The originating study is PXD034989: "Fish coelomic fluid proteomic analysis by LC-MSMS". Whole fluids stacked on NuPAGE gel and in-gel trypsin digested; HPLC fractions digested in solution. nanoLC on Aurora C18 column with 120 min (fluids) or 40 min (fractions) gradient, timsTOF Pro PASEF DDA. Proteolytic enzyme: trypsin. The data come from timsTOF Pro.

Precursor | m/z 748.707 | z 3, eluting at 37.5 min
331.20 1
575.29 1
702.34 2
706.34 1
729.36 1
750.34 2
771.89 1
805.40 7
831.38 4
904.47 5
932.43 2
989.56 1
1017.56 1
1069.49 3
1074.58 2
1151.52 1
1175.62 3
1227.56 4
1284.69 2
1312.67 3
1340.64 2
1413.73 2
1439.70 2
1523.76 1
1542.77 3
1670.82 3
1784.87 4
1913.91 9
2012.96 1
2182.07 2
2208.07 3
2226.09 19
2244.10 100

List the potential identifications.
RPSAYMVVLGTHTEGANEPSK
Estimated probability: 99%

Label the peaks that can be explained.
2244.10 → p
1913.91 → b18
805.40 → b7
904.47 → b8
1227.56 → y12
1784.87 → b17
831.38 → y8
1542.77 → b14
1312.67 → b12
1069.49 → y10
1175.62 → b11
1670.82 → b16
1340.64 → y13
1413.73 → b13
932.43 → y9
1284.69 → a12
702.34 → y7
1074.58 → b10
1439.70 → y14
1017.56 → b9
771.89 → b14²⁺
331.20 → y3
706.34 → b6
575.29 → b5
989.56 → a9

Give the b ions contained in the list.
b5, b6, b7, b8, b9, b10, b11, b12, b13, b14, b16, b17 and b18.